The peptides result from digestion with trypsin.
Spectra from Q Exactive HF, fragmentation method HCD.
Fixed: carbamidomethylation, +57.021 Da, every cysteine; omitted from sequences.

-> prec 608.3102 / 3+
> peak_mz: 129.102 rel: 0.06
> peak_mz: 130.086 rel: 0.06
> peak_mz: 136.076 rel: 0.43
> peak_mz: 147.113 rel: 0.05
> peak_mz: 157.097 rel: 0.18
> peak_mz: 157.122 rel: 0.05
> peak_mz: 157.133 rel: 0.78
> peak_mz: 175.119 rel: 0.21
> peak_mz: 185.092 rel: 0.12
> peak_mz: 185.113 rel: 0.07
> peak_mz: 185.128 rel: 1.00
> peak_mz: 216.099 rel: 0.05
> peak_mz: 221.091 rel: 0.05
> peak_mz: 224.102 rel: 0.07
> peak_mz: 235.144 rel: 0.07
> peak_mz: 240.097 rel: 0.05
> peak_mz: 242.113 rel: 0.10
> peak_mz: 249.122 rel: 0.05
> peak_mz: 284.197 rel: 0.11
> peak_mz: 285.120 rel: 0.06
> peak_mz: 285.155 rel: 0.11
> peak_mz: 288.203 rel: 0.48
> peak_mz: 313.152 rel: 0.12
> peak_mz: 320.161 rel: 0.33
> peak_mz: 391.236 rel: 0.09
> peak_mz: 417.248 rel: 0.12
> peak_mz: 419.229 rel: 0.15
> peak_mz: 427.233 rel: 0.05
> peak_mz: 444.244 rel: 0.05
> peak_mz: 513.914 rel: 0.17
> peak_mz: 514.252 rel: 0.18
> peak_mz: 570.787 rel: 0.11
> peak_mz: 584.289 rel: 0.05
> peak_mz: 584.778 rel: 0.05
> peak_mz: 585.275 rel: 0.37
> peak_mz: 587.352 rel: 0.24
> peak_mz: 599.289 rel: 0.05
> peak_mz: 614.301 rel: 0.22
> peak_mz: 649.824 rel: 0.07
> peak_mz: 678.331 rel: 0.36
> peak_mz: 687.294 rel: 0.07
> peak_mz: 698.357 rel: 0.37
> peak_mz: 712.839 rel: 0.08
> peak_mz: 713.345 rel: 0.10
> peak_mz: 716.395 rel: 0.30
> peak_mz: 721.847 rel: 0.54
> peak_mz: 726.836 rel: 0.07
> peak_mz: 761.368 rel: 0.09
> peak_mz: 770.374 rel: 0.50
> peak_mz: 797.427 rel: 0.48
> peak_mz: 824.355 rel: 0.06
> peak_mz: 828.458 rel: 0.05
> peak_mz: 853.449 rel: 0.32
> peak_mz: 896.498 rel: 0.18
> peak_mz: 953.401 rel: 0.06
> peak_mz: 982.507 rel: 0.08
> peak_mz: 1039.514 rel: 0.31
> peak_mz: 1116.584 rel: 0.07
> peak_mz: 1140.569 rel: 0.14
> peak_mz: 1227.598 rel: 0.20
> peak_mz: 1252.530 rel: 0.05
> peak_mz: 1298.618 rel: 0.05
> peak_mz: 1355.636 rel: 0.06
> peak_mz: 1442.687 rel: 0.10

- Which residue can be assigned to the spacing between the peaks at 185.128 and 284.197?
  Gap of 99.069 observed, consistent with residue mass 99.068 for valine (V).

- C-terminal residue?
  R = arginine.

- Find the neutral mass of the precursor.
  In daltons, 1821.909, from (m/z − 1.00728) × 3.

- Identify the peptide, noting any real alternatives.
  AIVPSGASTGEHEAVELR (highly likely, 85%) / ALVPSGASTGEHEAVELR (less likely, 5%)
Mass alone cannot separate the I and L versions.

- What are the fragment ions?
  [(185.128, "b(2)"), (157.133, "a(2)"), (721.847, "y(14) 2+"), (770.374, "y(15) 2+"), (288.203, "y(2)"), (678.331, "y(13) 2+"), (853.449, "y(7)"), (1039.514, "y(9)"), (716.395, "y(6)"), (587.352, "y(5)"), (614.301, "y(11) 2+"), (175.119, "y(1)"), (1227.598, "y(11)"), (157.097, "int. PS-CO"), (1140.569, "y(10)"), (185.092, "int. PS"), (313.152, "int. PSGA"), (417.248, "y(3)"), (284.197, "b(3)"), (570.787, "y(10) 2+"), (713.345, "y(14)-H2O 2+ isotope"), (242.113, "int. PSG"), (1442.687, "y(14)"), (761.368, "y(15)-H2O 2+"), (712.839, "y(14)-H2O 2+"), (224.102, "int. PSG-H2O"), (649.824, "y(12) 2+"), (216.099, "int. SGA"), (427.233, "y(7) 2+")]

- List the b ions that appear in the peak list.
  b2 and b3.

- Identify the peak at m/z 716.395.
  The identity of the m/z 716.395 peak is y(6): the last 6 residues (EAVELR), charge 1+.

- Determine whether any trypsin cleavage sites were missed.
  Missed sites: 0.

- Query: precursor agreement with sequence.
  Calculation gives m/z 608.3146, hence an error of -7.3 ppm.